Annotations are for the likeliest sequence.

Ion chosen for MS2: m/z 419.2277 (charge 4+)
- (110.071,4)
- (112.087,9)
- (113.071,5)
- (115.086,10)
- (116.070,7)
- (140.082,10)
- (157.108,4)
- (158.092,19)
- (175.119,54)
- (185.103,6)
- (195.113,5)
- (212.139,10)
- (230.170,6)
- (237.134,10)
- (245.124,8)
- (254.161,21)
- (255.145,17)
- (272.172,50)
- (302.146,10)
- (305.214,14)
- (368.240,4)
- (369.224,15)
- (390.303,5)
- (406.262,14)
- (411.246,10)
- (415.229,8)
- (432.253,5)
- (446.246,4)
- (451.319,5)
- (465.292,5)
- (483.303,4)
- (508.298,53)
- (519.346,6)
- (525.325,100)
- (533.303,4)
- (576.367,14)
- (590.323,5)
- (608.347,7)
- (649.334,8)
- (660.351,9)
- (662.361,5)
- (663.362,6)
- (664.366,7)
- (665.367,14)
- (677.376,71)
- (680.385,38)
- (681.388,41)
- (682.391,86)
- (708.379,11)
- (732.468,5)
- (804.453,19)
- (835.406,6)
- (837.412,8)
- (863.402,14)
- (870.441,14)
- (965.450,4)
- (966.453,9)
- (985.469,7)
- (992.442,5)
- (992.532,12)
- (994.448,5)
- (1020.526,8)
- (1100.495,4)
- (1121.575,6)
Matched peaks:
- imm. R-NH3, 112.09
- y1-H2O, 157.11
- y1-NH3, 158.09
- y1, 175.12
- y2-H2O, 254.16
- y2-NH3, 255.15
- y2, 272.17
- tag ion, 305.21
- a1, 390.30
- y3-NH3, 411.25
- b5++, 446.25
- y4-NH3, 508.30
- y4, 525.33
- b4, 804.45
- y7, 870.44
- y8, 985.47
- a6, 992.53
- b6, 1020.53
- y9, 1100.50
Best hit: [+304.2071]-IRDDSEEPRPR (confidence 99%)
Modified residues: a TMTpro tag on the N-terminus
Chemical formula: C63[13C]7H117N21[15N]2O24
Calculated mass: 1672.8817 Da
Mass error: -0.0 ppm
Cleavages seen: 8 of 10
Taxon: Mus musculus
Observed mass: 1672.882 Da

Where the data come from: Origin (species): Mus musculus. Sample details: material: chondrocytes; extract: total protein (unenriched); fraction: 02. The peptides come from proteins digested with trypsin. Recorded on Orbitrap Fusion Lumos.